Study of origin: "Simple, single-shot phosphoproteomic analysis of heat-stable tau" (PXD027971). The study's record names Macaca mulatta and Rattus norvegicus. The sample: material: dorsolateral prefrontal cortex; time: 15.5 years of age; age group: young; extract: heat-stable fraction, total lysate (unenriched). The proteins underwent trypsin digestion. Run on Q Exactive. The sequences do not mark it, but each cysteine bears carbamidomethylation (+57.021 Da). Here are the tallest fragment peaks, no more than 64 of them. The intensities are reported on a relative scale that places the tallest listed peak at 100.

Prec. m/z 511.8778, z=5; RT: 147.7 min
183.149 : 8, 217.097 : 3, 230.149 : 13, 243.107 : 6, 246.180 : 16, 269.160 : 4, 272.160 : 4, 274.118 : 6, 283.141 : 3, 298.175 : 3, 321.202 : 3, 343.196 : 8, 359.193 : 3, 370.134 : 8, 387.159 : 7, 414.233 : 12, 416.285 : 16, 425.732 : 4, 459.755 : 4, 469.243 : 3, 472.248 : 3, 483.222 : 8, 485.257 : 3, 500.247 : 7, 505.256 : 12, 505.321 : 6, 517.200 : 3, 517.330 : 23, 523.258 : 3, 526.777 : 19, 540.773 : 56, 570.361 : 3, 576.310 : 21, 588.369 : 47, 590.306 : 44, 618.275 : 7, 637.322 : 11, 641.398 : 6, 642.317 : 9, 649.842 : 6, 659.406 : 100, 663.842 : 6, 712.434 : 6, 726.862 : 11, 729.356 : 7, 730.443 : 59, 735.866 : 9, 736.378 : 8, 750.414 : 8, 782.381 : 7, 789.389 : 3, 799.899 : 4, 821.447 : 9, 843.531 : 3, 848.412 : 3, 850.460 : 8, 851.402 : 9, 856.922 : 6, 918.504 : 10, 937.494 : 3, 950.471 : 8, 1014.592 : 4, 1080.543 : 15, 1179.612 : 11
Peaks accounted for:
230.149 b2
243.107 int(AGN)
246.180 y2
272.160 int(TGL)
321.202 y7-18(2+)
343.196 int(ATGL)
359.193 b3
416.285 y4
469.243 b4-18
505.256 b10(2+)
517.330 y5
540.773 b11(2+)
570.361 y6-18
588.369 y6
590.306 b12(2+)
641.398 y7-18
659.406 y7
663.842 b13(2+)
712.434 y8-18
726.862 b15-18(2+)
730.443 y8
735.866 b15(2+)
782.381 b7
799.899 b17(2+)
843.531 y9
848.412 b18-17(2+)
856.922 b18(2+)
1014.592 y11
1080.543 b11
1179.612 b12
Suggested sequence: TKEQASHLGGAVFSGAGNIAAATGLVK (prob. 99%)
Elemental formula: C111H183N33O36
Calculated mass: 2554.3503 Da
Precursor mass error: +0.9 ppm
Matched intensity: 68%
Bonds covered: 17 of 26
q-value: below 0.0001
Precursor neutral mass: 2554.353 Da